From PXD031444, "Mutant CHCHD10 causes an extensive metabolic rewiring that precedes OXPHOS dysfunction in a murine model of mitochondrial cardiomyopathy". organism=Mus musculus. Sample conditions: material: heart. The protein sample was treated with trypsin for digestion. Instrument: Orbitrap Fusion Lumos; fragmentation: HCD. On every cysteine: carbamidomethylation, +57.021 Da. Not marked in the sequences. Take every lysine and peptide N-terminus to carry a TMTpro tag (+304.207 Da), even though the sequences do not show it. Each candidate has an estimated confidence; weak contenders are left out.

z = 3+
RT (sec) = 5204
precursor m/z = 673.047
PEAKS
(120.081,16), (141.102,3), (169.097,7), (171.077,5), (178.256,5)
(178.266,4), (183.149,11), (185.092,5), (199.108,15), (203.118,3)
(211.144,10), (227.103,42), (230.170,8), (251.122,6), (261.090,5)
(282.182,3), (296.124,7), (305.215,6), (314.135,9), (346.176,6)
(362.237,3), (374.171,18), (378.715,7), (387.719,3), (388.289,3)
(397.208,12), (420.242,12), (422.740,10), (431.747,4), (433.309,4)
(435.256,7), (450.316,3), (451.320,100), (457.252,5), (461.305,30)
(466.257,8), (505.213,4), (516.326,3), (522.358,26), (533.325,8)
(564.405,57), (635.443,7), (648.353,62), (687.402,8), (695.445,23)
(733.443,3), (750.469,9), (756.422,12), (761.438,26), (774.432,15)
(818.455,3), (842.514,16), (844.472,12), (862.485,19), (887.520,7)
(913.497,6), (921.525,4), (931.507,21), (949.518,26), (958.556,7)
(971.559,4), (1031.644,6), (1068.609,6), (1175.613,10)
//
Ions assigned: 451.32 [y1], 564.41 [y2], 695.45 [y3], 842.51 [y4], 971.56 [y5], 1068.61 [y6], 420.24 [b1], 533.33 [b2], 648.35 [b3], 761.44 [b4], 862.49 [b5], 949.52 [b6], 1175.61 [b8], 433.31 [y1-H2O], 844.47 [b5-H2O], 931.51 [b6-H2O], 733.44 [a4], 921.53 [a6], 185.09 [int. SP], 199.11 [int. PE-CO], 227.10 [int. PE], 296.12 [int. SPE-H2O], 314.14 [int. SPE], 374.17 [int. PEF], 505.21 [int. PEFM], 120.08 [imm. F], 305.22 [intact tag]
Leading candidate: DIDITSPEFMIK, secure
Formula: C79[13C]14H151N15[15N]4O27S
Monoisotopic mass: 2016.1099 Da
Bond coverage: 11 of 11
Probable second peptide in the scan: GVPESLASGEGAGAGLPALDLAK (4+, m/z 672.88): 461.31 [b2], 522.36 [y2], 635.44 [y3], 687.40 [b4], 750.47 [y4], 774.43 [b5], 887.52 [b6], 958.56 [b7], 1031.64 [y7]